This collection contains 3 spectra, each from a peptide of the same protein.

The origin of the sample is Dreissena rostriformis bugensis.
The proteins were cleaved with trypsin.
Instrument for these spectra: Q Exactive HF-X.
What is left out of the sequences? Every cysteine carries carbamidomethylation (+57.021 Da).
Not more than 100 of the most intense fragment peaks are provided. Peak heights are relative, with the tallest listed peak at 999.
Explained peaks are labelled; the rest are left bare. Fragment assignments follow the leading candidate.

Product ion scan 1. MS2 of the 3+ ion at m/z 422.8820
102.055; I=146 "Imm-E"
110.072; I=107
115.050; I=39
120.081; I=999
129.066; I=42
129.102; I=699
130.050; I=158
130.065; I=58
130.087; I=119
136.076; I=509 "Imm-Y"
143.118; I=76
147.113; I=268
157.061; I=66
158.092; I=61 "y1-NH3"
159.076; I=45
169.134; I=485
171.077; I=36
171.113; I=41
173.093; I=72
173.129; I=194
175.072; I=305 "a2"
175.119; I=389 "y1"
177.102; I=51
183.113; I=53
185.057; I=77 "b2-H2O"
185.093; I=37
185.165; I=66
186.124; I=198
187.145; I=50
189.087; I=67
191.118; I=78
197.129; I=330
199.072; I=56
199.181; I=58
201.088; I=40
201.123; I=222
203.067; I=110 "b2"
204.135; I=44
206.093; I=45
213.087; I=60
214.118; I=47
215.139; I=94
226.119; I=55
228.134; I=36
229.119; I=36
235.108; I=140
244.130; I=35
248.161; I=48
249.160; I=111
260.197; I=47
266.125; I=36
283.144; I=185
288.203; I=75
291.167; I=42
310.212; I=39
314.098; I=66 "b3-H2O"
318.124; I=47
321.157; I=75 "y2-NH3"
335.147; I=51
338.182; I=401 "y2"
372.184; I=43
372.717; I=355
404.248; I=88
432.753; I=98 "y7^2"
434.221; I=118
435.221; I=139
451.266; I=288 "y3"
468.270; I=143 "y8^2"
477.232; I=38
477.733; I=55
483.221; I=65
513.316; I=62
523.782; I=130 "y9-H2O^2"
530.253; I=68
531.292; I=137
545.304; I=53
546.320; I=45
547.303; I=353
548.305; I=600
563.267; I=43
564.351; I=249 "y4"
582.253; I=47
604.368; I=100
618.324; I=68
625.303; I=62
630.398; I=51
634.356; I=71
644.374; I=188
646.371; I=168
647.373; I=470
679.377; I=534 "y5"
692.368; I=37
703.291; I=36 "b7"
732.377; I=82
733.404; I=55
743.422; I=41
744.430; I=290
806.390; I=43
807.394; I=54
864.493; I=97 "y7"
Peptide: DSEAGKDLLYR [secure]

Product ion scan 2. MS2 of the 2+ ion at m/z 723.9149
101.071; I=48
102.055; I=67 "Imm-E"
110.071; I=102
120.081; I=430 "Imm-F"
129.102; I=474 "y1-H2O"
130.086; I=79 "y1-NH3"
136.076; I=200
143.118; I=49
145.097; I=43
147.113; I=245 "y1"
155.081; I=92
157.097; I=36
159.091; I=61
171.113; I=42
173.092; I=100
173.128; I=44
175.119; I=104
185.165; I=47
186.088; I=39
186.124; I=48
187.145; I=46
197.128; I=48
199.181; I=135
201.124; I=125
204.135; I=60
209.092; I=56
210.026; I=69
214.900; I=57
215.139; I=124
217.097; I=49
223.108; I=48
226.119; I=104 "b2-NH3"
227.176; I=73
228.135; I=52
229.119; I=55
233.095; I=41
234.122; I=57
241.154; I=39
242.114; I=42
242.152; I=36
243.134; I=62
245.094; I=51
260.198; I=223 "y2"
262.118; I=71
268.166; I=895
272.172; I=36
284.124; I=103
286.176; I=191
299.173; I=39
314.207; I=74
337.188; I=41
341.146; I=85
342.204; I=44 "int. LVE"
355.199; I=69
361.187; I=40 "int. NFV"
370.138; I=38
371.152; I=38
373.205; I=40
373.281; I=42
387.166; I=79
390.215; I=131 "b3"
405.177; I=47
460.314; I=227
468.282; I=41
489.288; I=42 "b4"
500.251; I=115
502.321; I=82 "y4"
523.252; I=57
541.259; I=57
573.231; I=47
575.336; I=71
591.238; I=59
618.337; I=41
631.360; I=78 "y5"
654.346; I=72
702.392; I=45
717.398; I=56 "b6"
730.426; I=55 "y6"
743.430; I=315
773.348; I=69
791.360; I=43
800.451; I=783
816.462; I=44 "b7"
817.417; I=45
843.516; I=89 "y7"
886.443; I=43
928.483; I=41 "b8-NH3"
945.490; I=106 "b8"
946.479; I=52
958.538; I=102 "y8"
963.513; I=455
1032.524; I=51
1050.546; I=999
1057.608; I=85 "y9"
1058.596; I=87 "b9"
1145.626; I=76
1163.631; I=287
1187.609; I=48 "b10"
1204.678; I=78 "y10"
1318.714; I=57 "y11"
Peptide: KNFVDLVELEIK [secure]

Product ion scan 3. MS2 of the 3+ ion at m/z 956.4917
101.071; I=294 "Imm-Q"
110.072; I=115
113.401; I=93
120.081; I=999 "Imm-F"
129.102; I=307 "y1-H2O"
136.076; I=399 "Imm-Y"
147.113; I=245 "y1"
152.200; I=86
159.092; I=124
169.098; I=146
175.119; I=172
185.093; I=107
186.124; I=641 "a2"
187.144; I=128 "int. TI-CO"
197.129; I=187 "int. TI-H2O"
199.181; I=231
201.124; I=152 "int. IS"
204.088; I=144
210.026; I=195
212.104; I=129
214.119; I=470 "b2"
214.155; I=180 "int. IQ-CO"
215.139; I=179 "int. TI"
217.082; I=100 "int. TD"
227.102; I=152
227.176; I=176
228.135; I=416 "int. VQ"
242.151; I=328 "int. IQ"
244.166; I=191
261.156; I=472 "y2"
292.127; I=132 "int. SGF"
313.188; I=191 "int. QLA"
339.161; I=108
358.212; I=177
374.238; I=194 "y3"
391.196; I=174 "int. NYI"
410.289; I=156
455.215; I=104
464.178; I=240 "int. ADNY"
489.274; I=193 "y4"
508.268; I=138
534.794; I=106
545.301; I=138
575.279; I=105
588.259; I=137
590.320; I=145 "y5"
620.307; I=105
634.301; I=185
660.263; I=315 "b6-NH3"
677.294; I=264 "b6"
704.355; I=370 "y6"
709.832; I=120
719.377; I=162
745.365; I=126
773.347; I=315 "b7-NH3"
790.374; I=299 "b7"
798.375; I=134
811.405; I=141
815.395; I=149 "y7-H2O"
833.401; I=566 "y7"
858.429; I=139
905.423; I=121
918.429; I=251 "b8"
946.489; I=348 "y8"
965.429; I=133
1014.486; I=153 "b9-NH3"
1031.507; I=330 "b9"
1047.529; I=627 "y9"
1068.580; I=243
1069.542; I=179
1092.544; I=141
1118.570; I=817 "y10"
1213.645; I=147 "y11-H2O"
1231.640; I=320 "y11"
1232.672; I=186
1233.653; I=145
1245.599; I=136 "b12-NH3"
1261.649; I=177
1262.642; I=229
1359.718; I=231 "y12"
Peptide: NVADNYIQISSGFVQLATIENTDLNK [probable]

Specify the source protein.
Sorting nexin/Vps5-like C-terminal domain-containing protein (DPMN_098889, A0A9D4R6S2, Dreissena polymorpha).

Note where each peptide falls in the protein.
NVADNYIQISSGFVQLATIENTDLNK (68-93), DSEAGKDLLYR (130-140), KNFVDLVELEIK (203-214).

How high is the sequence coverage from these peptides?
Together they cover 49 out of 234 residues (21%).